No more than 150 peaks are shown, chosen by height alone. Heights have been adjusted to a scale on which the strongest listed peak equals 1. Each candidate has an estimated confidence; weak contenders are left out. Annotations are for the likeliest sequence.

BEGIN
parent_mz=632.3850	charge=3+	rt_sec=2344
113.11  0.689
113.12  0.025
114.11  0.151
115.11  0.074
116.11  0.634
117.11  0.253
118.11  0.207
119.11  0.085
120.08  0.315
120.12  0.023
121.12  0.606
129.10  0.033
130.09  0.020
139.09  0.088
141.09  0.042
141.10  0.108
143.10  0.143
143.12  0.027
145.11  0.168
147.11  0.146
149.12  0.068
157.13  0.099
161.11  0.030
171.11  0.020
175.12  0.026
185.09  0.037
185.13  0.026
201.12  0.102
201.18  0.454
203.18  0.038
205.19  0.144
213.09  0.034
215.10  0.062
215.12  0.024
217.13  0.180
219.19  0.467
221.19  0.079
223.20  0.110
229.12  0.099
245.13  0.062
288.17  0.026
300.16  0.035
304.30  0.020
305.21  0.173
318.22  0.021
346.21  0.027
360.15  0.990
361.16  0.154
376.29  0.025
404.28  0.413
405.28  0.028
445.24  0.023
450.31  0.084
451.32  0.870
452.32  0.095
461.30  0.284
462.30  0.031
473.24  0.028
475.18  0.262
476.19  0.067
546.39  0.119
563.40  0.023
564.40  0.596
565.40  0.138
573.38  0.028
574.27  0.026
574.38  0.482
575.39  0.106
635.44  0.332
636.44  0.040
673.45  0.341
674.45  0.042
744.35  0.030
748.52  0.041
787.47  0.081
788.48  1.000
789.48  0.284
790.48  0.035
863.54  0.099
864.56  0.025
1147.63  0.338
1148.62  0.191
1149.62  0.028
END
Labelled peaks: 451.32 = y(1)+, 564.40 = y(2)+, 635.44 = y(3)+, 318.22 = y(3)++, 748.52 = y(4)+, 863.54 = y(5)+, 404.28 = b(1)+, 461.30 = b(2)+, 574.38 = b(3)+, 673.45 = b(4)+, 788.48 = b(5)+, 1147.63 = b(8)+, 376.29 = a(1)+, 546.39 = a(3)+, 143.12 = internal-GI-CO, 157.13 = internal-LA-CO, 171.11 = internal-GI, 185.09 = internal-DP-CO, 185.13 = internal-LA, 201.12 = internal-DL-CO, 213.09 = internal-DP, 215.10 = internal-VD, 217.13 = internal-PF-CO, 229.12 = internal-DL, 245.13 = internal-PF, 360.15 = internal-DPF, 473.24 = internal-PFDL, 475.18 = internal-DPFD, 305.21 = whole tag, 113.11 = tag reporter, 113.12 = tag reporter, 114.11 = tag reporter, 115.11 = tag reporter, 116.11 = tag reporter, 117.11 = tag reporter, 118.11 = tag reporter, 119.11 = tag reporter, 120.12 = tag reporter, 121.12 = tag reporter, 361.16 = internal-DPF isotope, 405.28 = b(1)+ isotope, 452.32 = y(1)+ isotope, 462.30 = b(2)+ isotope, 476.19 = internal-DPFD isotope, 565.40 = y(2)+ isotope, 575.39 = b(3)+ isotope, 636.44 = y(3)+ isotope, 674.45 = b(4)+ isotope, 789.48 = b(5)+ isotope, 1148.62 = b(8)+ isotope, 1149.62 = b(8)+ 2nd isotope
Rank 1: (+304.21)-VGIVDPFDLALK(+304.21)
How sure: 0.99
Mods: an iTRAQ 8-plex tag on the N-terminus and an iTRAQ 8-plex tag on K12
Monoisotopic mass: 1894.1389 Da
Error: -3.0 ppm
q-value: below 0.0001
From protein: Arsenite methyltransferase (A0A3Q1GGK5)
Residues: 343-354
Measured neutral mass: 1894.133 Da
Residues whose order the peaks leave open: P6-F7

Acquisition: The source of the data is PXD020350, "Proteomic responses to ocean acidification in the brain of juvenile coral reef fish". Sample source (organism): Acanthochromis polyacanthus. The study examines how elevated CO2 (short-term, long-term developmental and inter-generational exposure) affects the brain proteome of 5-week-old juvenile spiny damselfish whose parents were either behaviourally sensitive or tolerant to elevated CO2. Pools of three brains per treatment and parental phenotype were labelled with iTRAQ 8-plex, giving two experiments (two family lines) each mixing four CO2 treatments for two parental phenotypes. Sample details: material: whole brain; time: juvenile, 5 weeks old; extract: protein, tryptic peptides, SCX fractionated; mixed channels: control and elevated CO2 (short-term, long-term, inter-generational) for sensitive and tolerant parental phenotypes. Digestion was done with trypsin. Spectra were acquired on Q Exactive HF.